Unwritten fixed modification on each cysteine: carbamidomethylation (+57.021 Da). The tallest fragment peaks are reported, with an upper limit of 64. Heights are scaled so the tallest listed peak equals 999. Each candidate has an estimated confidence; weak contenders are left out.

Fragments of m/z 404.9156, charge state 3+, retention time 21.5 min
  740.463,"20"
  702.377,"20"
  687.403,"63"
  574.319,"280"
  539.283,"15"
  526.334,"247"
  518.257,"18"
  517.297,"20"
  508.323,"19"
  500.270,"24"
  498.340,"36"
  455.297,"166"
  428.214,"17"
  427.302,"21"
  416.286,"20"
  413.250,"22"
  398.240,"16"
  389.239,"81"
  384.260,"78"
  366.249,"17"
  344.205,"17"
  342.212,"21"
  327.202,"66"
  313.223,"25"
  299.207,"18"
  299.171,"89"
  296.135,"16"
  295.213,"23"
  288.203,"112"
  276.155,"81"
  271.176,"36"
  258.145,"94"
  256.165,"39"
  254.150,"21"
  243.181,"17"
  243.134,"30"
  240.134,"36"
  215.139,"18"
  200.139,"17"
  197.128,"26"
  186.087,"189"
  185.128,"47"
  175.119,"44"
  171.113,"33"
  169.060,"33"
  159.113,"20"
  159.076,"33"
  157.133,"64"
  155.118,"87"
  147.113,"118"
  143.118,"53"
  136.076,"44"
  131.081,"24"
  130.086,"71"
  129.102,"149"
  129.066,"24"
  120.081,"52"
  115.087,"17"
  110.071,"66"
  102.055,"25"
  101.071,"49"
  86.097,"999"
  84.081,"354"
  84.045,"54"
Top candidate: KALAAALGQIEK
Estimated probability: 99%
Chemical formula: C54H97N15O16 | Theoretical neutral mass: 1211.7238 Da | Mass error: +1.0 ppm | Backbone bonds with an ion: 10 of 11 | Residues whose order the peaks leave open: K1-A2
Annotated peaks: 84.045 -> imm(E-H2O); 84.081 -> imm(K-NH3); 86.097 -> imm(L/I); 101.071 -> imm(Q); 102.055 -> imm(E); 129.102 -> y1-H2O; 130.086 -> y1-NH3; 143.118 -> LG-CO internal; 147.113 -> y1; 157.133 -> AL-CO internal; 171.113 -> LG internal; 185.128 -> AL internal; 186.087 -> GQ internal; 200.139 -> b2; 215.139 -> IE-CO internal; 243.134 -> IE internal; 256.165 -> ALA internal; 258.145 -> y2-H2O; 276.155 -> y2; 295.213 -> b3-H2O; 299.171 -> LGQ internal; 313.223 -> b3; 327.202 -> ALAA internal; 344.205 -> y6++; 366.249 -> b4-H2O; 384.260 -> b4; 389.239 -> y3; 427.302 -> a5; 428.214 -> GQIE internal; 455.297 -> b5; 498.340 -> a6; 500.270 -> y4-NH3; 508.323 -> b6-H2O; 517.297 -> y4; 526.334 -> b6; 574.319 -> y5; 687.403 -> y6

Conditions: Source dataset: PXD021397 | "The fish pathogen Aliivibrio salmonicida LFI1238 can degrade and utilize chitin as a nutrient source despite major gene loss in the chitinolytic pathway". This one is from Aliivibrio salmonicida LFI1238. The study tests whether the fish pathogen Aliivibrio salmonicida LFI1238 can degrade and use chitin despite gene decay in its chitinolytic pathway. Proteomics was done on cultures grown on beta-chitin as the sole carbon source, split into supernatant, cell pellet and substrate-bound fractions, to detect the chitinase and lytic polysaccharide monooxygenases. Recorded for this sample: strain: LFI1238; medium: minimal medium with 1% beta-chitin as sole carbon source; time: mid-exponential phase. Proteolysis: trypsin. Which instrument and fragmentation? Q Exactive and HCD.